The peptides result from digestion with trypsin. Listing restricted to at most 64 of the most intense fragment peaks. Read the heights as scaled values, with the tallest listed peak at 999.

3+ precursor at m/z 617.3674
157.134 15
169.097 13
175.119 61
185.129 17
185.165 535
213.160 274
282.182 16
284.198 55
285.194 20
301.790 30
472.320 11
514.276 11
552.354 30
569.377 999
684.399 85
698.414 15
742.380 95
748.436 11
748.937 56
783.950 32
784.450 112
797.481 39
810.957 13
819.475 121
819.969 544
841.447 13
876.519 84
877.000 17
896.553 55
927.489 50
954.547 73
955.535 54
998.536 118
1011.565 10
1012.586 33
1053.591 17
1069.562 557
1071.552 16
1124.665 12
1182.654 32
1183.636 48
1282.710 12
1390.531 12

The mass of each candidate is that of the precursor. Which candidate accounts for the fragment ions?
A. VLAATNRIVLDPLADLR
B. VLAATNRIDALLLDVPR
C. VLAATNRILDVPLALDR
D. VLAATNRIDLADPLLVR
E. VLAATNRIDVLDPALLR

Select E (VLAATNRIDVLDPALLR).

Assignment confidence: 99%
Peaks accounted for: 157.13: internal-LA-28, 169.10: internal-PA, 175.12: y1, 185.13: internal-LA, 185.17: a2, 213.16: b2, 282.18: internal-PAL, 284.20: b3, 285.19: y5^2+, 472.32: y4, 552.35: y5-17, 569.38: y5, 684.40: y6, 748.44: y13^2+, 783.95: y14^2+, 797.48: y7, 810.96: y15-17^2+, 819.48: y15^2+, 896.55: y8, 954.55: b9, 1011.57: y9, 1053.59: b10, 1124.67: y10